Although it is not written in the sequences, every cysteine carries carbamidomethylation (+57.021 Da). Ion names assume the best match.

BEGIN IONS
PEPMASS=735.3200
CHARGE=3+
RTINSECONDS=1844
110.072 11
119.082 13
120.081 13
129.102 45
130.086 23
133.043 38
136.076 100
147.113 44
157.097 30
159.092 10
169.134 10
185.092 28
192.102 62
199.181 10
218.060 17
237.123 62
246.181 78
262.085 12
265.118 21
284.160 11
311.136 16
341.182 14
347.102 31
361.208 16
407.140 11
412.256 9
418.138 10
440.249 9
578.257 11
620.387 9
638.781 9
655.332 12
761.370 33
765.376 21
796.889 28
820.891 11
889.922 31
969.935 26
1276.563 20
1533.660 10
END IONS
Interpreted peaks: 147.113 [y1 +K] | 246.181 [y2 +V] | 361.208 [y3 +D] | 655.332 [y10++] | 761.370 [y12++ +PD] | 796.889 [y13++ +A] | 889.922 [y15++ +GE] | 969.935 [y16++ +C] | 265.118 [b2 +YT] | 129.102 [y1-H2O] | 130.086 [y1-NH3] | 407.140 [b3-H2O] | 237.123 [a2] | 218.060 [int. CG] | 262.085 [int. TC] | 347.102 [int. CGE] | 418.138 [int. CGEA] | 133.043 [C(cam) immonium] | 136.076 [Y immonium] | 159.092 [W immonium]
Peptide matches:
1) YTCGEAPDYDRSQWLDVK selected as M+1 | probable
Molecular formula: C96H139N25O33S | Theoretical neutral mass: 2201.9688 Da | Explained intensity: 67% | Cleavages seen: 8 of 17 | Protein match: Glutathione S-transferase Mu 3 (GSTM3, P21266) | Organism: Homo sapiens | Residues whose order the peaks leave open: Y1-T2, G4-E5, P7-D8, Y9-L15

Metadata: The sample was prepared from Homo sapiens. Frag. method: HCD.